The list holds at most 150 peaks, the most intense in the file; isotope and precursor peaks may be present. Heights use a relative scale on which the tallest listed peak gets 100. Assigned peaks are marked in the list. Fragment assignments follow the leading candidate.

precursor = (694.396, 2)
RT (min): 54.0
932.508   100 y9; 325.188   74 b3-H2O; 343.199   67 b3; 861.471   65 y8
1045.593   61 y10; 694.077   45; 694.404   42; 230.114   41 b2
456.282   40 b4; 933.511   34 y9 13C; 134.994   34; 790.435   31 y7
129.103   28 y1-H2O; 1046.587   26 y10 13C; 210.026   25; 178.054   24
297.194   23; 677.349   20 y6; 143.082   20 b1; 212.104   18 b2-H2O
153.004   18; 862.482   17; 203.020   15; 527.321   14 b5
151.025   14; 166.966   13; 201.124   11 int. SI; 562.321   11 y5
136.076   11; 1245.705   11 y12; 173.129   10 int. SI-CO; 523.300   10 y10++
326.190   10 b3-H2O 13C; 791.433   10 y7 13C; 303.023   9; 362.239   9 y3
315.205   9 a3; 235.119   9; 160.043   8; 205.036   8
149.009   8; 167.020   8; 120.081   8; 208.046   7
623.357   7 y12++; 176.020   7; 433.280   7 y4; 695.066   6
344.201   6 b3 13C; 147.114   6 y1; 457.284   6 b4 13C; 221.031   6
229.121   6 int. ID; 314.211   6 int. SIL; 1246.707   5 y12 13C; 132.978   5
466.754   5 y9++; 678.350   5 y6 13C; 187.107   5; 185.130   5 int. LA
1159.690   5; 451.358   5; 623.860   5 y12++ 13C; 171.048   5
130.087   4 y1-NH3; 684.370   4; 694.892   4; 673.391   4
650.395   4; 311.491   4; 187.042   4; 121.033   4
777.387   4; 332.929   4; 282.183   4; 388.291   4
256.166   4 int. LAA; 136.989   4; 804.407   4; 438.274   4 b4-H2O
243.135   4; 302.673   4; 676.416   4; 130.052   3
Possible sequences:
#1 [+43.0058]-VSILAAIDEASKK (highly likely)
Calculated mass: 1386.7718 Da; Intensity explained: 64%; Protein: Apolipoprotein A-I (APOA1, P15497); Location: 249-261

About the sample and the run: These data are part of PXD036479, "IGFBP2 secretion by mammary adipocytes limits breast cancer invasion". The sample was sourced from Homo sapiens. For digestion, trypsin was used. Measured on Q Exactive HF (HCD).